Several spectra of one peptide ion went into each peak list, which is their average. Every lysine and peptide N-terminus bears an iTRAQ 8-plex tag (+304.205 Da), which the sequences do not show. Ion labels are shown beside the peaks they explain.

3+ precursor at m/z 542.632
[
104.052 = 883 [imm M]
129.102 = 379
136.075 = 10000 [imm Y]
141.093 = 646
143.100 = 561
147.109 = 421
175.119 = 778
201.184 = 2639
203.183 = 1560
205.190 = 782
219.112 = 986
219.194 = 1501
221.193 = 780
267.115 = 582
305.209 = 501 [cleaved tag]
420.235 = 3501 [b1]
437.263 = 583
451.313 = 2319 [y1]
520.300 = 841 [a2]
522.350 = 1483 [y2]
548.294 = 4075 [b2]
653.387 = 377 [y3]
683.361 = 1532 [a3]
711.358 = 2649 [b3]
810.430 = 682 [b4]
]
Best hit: DQYVYMAK (confident)
Chemical formula: C60[13C]14H116N16[15N]2O20S
Monoisotopic mass: 1624.8744 Da
Share of listed intensity explained: 70%

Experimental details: The sample was taken from Arabidopsis thaliana. The method of fragmentation was HCD.